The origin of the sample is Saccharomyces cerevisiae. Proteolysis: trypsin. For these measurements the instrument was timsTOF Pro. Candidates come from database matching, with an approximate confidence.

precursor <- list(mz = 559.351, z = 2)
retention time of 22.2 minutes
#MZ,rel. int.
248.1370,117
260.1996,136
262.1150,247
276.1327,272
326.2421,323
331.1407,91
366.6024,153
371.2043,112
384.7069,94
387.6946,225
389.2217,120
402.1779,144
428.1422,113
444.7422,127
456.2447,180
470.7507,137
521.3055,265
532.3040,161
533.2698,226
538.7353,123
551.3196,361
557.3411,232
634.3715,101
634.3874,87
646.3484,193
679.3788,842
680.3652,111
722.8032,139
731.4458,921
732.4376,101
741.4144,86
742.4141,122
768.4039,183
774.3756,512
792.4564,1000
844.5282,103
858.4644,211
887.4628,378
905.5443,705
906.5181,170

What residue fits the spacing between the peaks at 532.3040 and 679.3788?
Measured gap 147.0748 versus residue mass 147.0684: a match to phenylalanine (F).

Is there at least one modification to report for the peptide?
No reportable modification.

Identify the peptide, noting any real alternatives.
  VLLLFNSAIK, probability 0.99

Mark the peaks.
y7 = 792.4564 | y6 = 679.3788 | y8 = 905.5443 | b3 = 326.2421 | y5 = 532.3040 | y2 = 260.1996

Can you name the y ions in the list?
y2, y5, y6, y7 and y8.